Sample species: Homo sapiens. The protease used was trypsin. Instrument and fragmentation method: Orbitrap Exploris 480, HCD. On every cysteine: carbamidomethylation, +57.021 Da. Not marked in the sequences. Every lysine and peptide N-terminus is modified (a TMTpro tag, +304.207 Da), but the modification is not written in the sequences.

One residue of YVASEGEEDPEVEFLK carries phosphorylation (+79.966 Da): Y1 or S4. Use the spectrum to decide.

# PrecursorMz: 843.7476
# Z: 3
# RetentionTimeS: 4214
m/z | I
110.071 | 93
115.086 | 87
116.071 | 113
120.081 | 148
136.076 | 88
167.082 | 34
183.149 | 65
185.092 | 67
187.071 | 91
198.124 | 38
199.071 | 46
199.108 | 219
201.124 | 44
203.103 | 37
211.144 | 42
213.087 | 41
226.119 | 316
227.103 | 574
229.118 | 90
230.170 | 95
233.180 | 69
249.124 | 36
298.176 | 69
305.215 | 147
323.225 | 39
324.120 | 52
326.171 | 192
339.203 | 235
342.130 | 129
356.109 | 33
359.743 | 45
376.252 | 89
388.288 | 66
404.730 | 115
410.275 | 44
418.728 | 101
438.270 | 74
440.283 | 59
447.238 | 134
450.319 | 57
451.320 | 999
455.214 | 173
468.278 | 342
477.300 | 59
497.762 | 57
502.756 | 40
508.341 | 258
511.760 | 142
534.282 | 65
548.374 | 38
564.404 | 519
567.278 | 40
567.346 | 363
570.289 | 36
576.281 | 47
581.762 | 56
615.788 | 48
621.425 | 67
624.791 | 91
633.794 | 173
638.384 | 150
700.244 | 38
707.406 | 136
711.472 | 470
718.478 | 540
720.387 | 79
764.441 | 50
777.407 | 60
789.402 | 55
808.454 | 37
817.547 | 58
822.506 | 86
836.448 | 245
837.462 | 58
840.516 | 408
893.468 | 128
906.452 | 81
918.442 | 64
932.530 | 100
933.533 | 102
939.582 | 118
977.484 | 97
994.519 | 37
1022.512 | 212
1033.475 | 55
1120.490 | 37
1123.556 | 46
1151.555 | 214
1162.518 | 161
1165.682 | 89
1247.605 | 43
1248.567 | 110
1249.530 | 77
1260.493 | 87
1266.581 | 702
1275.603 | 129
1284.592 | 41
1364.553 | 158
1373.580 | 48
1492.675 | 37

S4 carries the modification: YVAS(ph)EGEEDPEVEFLK. b1 at 468.278, b2 at 567.346 and b3 at 638.384 will fit S4 but will not fit Y1.

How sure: 99%
Fragment matches:
  451.320 y1
  564.404 y2
  711.472 y3
  840.516 y4
  939.582 y5
  1165.682 y7
  468.278 b1
  567.346 b2
  638.384 b3
  1120.490 b7
  1249.530 b8
  1364.553 b9
  822.506 y4-18
  789.402 y11-18(2+)
  707.406 b4-98
  836.448 b5-98
  893.468 b6-98
  1022.512 b7-98
  1151.555 b8-98
  1266.581 b9-98
  1492.675 b11-98
  440.283 a1
  185.092 internal DP-28
  187.071 internal EG
  199.108 internal PE-28
  201.124 internal EV-28
  213.087 internal DP
  227.103 internal PE
  229.118 internal EV
  324.120 internal EDP-18
  326.171 internal PEV
  342.130 internal EDP
  455.214 internal PEVE
  120.081 Imm-F
  136.076 Imm-Y
  305.215 whole tag